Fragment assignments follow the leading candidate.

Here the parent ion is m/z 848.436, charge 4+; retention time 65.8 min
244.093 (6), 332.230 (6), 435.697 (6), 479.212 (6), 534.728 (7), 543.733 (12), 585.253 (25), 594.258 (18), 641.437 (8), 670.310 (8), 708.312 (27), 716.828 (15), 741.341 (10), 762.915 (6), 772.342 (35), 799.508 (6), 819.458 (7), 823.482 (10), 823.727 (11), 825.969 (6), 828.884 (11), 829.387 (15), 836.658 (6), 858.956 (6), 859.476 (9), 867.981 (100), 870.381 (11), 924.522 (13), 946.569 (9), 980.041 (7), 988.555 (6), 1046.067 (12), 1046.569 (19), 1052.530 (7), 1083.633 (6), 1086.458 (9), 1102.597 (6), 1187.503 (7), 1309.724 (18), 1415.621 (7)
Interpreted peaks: y3+ +GKK = 332.230, y6+ +PVI = 641.437, y8+ +GT = 799.508, y9+ +F = 946.569, y10+ +H = 1083.633, y12+ +PE = 1309.724, y14++ +TN = 762.915, y15++ +L = 819.458, y16++ +P = 867.981, y17++ +L = 924.522, y18++ +Q = 988.555, y19++ +D = 1046.067, y20++ +L = 1102.597, b5+ = 670.310, b6+ +A = 741.341, b7+ +E = 870.381, b7++ = 435.697, b8++ +S = 479.212, b9+ +E = 1086.458, b9++ = 543.733, b10+ +T = 1187.503, b10++ = 594.258, b12+ +LD = 1415.621, b12++ = 708.312, b13++ +Q = 772.342, b14++ +L = 828.884, y16-NH3++ = 859.476, y18-NH3++ = 980.041, b9-H2O++ = 534.728, b10-H2O++ = 585.253, internal DQ = 244.093, b14++ isotope = 829.387, y19++ isotope = 1046.569
Candidates, best first:
1. (+43.01)-GERHFAESETLDQLPLTNPEHFGTPVIGKK	high
Chemical formula: C150H232N42O48 | Calculated monoisotopic mass: 3389.7004 Da | Measured neutral mass: 3389.715 Da | Stretches of unproven order: G1-F5, T17-N18, P19-E20, G23-T24, P25-I27, G28-K30

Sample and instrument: The origin of the sample is Homo sapiens. Sample conditions: strain: U2OS; treatment: hydroxyurea; time: 24 h; extract: His10-SUMO-2 conjugate purification (denaturing). The proteins were cleaved with trypsin. Fragmentation | HCD.